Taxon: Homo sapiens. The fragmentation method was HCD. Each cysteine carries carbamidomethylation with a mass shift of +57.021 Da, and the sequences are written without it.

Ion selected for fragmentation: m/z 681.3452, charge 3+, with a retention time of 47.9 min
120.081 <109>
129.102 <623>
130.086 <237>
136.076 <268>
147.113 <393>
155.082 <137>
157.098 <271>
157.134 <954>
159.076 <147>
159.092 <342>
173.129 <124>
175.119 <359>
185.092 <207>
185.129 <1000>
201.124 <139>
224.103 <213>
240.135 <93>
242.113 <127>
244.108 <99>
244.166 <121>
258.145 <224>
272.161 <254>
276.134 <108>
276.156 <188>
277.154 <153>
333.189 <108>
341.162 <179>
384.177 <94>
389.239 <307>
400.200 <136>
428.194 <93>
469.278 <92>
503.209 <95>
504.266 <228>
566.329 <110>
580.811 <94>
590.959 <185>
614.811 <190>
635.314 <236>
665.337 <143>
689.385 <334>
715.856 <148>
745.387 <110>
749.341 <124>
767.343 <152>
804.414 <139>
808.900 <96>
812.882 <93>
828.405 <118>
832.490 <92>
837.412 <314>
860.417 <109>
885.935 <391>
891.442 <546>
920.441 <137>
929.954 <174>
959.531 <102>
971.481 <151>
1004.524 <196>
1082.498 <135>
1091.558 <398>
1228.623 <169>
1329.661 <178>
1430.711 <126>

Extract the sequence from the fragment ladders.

Since the precursor at m/z 681.3452 has charge 3+, its neutral mass is 2041.014 Da.

y ladder (C-terminus first), start = water + proton (19.018):
y1 147.113: +128.095 = K
y2 276.156: +129.043 = E
y3 389.239: +113.083 = L/I
y4 504.266: +115.027 = D
y6 689.385: +185.119 = maybe G + K; order not shown
y7 804.414: +115.029 = D
y8 891.442: +87.028 = S
y9 1004.524: +113.082 = L/I
y10 1091.558: +87.034 = S
y11 1228.623: +137.065 = H
y12 1329.661: +101.038 = T
y13 1430.711: +101.050 = T
Step from the last y ion to MH+: 611.31 = an unread stretch

The b series goes from the N-terminus, and its starting value is a proton (1.007):
b2 185.129: +184.122 = maybe A + L/I; order not shown
b3 272.161: +87.032 = S

Between the cleavages of b 272.161 and y 1430.711, by the precursor mass: 340.16 = an unread stretch

From these steps alone: (184.122 Da)S(340.16 Da)TTHSLSD(185.119 Da)DLEK. L = Leu or Ile.

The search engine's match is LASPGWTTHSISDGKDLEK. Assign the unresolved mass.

LA accounts for the 184.122 gap (calc. 184.121).
PGW accounts for the 340.16 gap (calc. 340.154).
GK accounts for the 185.119 gap (calc. 185.116).
Whole peptide: calculated 2041.012 Da, measured 2041.014.

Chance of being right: 0.99
Identified fragments: {"y1": 147.11, "y2": 276.16, "y3": 389.24, "y4": 504.27, "y6": 689.39, "y7": 804.41, "y8": 891.44, "y9": 1004.52, "y10": 1091.56, "y11": 1228.62, "y11²⁺": 614.81, "y12": 1329.66, "y12²⁺": 665.34, "y13": 1430.71, "y13²⁺": 715.86, "y14²⁺": 808.90, "y15²⁺": 837.41, "y16²⁺": 885.94, "y16³⁺": 590.96, "b2": 185.13, "b3": 272.16, "y1-H2O": 129.10, "y1-NH3": 130.09, "y2-H2O": 258.15, "y15-H2O²⁺": 828.41, "y17-H2O²⁺": 920.44, "a2": 157.13, "a3": 244.17, "internal PG": 155.08, "internal SP-CO": 157.10, "internal AS": 159.08, "internal SI-CO": 173.13, "internal SP": 185.09, "internal SI": 201.12, "internal SPG-H2O": 224.10, "internal SPG": 242.11, "internal GW": 244.11, "internal PGW": 341.16, "internal SPGW": 428.19, "W immonium": 159.09}